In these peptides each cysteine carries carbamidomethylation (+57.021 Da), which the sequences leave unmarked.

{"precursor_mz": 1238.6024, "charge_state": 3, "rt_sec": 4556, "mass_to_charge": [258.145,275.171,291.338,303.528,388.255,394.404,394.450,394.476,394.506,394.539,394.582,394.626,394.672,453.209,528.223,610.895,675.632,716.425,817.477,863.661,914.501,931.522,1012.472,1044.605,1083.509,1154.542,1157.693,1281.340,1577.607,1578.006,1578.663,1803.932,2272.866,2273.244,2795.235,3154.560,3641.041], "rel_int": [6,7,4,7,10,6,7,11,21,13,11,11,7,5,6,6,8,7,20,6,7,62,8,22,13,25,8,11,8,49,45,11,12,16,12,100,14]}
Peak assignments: 275.171 is y2 +QK; 388.255 is y3 +L; 716.425 is y6 +NTL; 817.477 is y7 +T; 931.522 is y8 +N; 1044.605 is y9 +I; 1157.693 is y10 +I; 1012.472 is b9; 1083.509 is b10 +A; 1154.542 is b11 +A; 258.145 is y2-NH3; 914.501 is y8-NH3
Candidates:
#1 LPWANSDVEAAWENVDNSSDANGNIINTNTLLQK (90%)
Modified residues: none
Elemental formula: C159H245N45O58
Theoretical neutral mass: 3712.7605 Da
Precursor error: +6.7 ppm
Matched intensity: 33%
Bonds covered: 10 of 33
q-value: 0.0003
Source protein: Anamorsin homolog (Smp_207000, C4PYP8)
Protein positions: 149-182
Precursor neutral mass: 3712.785 Da
Order not shown by the fragments: L1-E9, W12-N24, N29-L31, Q33-K34

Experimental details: The analysed material came from Schistosoma mansoni. Recorded for this sample: material: esophageal fragment; time: adult, 45 days after mouse infection. Proteins were cut into peptides with trypsin.